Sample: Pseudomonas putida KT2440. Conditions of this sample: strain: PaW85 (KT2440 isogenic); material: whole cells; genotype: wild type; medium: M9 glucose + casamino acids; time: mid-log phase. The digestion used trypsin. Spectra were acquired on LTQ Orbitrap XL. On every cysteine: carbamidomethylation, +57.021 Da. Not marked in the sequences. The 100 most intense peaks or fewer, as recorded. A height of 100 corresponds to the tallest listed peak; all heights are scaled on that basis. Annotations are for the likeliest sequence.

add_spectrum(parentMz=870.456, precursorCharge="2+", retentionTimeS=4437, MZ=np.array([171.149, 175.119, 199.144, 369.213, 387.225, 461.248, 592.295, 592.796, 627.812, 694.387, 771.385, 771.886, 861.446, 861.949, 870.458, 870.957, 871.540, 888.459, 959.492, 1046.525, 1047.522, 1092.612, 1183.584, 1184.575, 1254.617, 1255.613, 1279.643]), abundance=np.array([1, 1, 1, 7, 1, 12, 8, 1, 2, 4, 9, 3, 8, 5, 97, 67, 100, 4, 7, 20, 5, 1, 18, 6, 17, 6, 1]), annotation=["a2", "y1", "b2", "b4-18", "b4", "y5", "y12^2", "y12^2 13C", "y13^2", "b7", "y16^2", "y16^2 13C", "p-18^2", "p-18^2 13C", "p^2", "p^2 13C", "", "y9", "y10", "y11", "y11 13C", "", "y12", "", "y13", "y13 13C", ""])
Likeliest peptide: VVSTVAHSAAQLDSGAAR [very strong, 99%]
Elemental formula: C72H122N24O26; Share of listed intensity explained: 74%; Bond coverage: 9 of 17; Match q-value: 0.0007; From protein: Methyl-accepting chemotaxis transducer (PP_2310, Q88KI0); Precursor neutral mass: 1738.897 Da